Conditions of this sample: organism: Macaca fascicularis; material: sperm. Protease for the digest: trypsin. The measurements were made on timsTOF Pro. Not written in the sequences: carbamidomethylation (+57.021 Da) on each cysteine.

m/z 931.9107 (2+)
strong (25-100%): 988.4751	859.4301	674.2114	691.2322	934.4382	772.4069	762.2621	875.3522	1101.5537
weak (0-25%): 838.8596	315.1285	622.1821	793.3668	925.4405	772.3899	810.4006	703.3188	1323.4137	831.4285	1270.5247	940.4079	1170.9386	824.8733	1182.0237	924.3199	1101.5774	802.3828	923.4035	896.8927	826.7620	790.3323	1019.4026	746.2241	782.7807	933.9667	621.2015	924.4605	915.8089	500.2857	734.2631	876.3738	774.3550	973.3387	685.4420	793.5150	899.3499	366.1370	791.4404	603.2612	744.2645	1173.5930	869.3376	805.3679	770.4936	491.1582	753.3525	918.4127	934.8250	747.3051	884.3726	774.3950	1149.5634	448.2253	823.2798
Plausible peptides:
- ESCGGQ[Deamidated]AAIESPNLCLR [likely]
Neutral mass: 1861.807 Da
Marked peaks: 315.1285 -> internal-GGQ[Deamidated]A | 448.2253 -> y3+ | 491.1582 -> b5+ | 674.2114 -> b7-NH3+ | 691.2322 -> b7+ | 744.2645 -> b8-H2O+ | 762.2621 -> b8+ | 772.4069 -> y6+ | 859.4301 -> y7+ | 875.3522 -> b9+ | 923.4035 -> precursor-NH3++ | 988.4751 -> y8+ | 1101.5774 -> y9+